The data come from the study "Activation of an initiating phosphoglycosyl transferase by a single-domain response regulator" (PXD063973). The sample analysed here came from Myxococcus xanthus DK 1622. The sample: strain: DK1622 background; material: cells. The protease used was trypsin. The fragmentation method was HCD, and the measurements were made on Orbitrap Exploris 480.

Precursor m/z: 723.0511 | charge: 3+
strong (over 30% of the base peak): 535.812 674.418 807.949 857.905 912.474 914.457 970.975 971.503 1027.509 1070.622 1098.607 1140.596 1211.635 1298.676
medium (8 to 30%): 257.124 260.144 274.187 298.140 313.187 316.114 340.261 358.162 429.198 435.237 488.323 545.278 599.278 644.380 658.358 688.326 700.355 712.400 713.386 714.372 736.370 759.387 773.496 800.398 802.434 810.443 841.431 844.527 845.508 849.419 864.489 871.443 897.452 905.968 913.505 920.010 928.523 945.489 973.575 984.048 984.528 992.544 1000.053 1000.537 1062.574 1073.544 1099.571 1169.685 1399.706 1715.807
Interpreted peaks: 313.187 is y(5)++, 316.114 is internal DEA, 340.261 is b(3), 358.162 is internal LDE, 429.198 is internal LDEA, 700.355 is y(13)++, 712.400 is y(6), 800.398 is y(15)++, 841.431 is y(7), 857.905 is y(16)++, 912.474 is y(8), 914.457 is y(17)++, 970.975 is y(18)++, 1027.509 is y(9), 1140.596 is y(10), 1211.635 is y(11), 1298.676 is y(12), 1399.706 is y(13)
Best candidate: LLILDEATSALDAESEHLVK
Confidence: firm, 99%
Mods: none
Formula: C95H159N23O34
Calculated monoisotopic mass: 2166.1420 Da
Error: -4.8 ppm
Cleavages seen: 13 of 19
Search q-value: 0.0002
Organism: Myxococcus xanthus
Neutral mass: 2166.131 Da
Residues whose order the peaks leave open: E6-A7, E16-K20
Likely co-fragmented peptide: AIQQLGEMKVPEAVSVLLSR [z=3] - 488.323 is y(4), 674.418 is y(6), 844.527 is y(8), 973.575 is y(9), 1070.622 is y(10), 1098.607 is b(10), 1169.685 is y(11)